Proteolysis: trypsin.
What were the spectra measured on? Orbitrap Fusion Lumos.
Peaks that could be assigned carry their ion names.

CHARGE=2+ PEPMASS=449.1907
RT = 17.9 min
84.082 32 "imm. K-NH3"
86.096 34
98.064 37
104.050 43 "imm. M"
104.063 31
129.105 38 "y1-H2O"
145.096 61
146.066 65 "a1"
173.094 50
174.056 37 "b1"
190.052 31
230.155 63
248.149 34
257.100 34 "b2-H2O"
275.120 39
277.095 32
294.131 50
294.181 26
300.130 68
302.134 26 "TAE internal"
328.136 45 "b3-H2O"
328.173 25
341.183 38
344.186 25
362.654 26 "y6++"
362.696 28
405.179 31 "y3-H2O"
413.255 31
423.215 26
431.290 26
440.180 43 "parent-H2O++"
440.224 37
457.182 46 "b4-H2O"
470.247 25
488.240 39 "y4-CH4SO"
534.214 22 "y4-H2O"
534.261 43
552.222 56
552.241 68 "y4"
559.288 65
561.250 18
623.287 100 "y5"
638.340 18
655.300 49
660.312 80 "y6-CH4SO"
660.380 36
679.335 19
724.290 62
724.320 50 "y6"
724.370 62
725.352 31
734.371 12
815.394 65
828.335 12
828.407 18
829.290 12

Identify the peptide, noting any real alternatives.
{"(+42.01)-MTAEEM(+15.99)K": 0.98}

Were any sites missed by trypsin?
No.

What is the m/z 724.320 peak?
The identity of the m/z 724.320 peak is y6: the last 6 residues (TAEEMK), charge 1+.

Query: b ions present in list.
b1.